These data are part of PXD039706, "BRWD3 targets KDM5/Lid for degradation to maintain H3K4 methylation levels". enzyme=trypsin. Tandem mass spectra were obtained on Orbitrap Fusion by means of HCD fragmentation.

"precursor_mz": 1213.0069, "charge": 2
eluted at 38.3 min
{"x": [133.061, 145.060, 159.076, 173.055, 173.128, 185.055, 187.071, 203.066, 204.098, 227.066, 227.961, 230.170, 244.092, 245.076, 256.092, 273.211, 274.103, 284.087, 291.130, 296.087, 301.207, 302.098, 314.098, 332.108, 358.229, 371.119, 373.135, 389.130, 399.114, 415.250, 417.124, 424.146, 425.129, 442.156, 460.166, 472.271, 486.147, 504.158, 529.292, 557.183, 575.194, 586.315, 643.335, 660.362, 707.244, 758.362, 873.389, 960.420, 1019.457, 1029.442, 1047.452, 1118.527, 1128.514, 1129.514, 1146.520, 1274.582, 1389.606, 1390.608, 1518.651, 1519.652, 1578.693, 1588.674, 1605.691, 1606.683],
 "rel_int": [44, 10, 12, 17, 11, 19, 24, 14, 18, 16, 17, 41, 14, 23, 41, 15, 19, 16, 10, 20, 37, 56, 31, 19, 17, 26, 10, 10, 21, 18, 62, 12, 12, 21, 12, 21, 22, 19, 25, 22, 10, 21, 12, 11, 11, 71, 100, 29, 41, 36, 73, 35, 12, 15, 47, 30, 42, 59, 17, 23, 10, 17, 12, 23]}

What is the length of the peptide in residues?
It has 24 residues.

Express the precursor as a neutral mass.
From (m/z − 1.00728) × 2 we get 2423.999 Da.

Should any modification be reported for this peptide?
Yes: a TMT 6/10/11-plex tag on the N-terminus.

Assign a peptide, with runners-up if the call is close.
[TMT6plex]-AGGGGGGDDSSVQDESLDGEDSAN
Confidence in the match: firm

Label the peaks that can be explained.
133.061 = y1, 145.060 = GD-CO internal, 159.076 = SA internal, 173.055 = GD internal, 185.055 = DS-H2O internal, 187.071 = y2-NH3, 203.066 = DS internal, 204.098 = y2, 227.066 = DE-H2O internal, 230.170 = intact tag, 244.092 = QD internal, 245.076 = DE internal, 273.211 = a1, 274.103 = y3-NH3, 284.087 = DGE-H2O internal, 291.130 = y3, 301.207 = b1, 302.098 = DGE internal, 314.098 = DES-H2O internal, 332.108 = DES internal, 358.229 = b2, 373.135 = QDE internal, 389.130 = y4-NH3, 415.250 = b3, 417.124 = DGED internal, 460.166 = QDES internal, 472.271 = b4, 529.292 = b5, 575.194 = y6-NH3, 586.315 = b6, 643.335 = b7, 707.244 = y7, 758.362 = b8, 873.389 = b9, 960.420 = b10, 1019.457 = a11, 1029.442 = b11-H2O, 1047.452 = b11, 1118.527 = a12, 1128.514 = b12-H2O, 1129.514 = b12-H2O isotope, 1146.520 = b12, 1274.582 = b13, 1389.606 = b14, 1390.608 = b14 isotope, 1518.651 = b15, 1519.652 = b15 isotope, 1605.691 = b16

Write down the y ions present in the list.
y1, y2, y3 and y7.

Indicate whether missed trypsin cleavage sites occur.
Zero missed sites.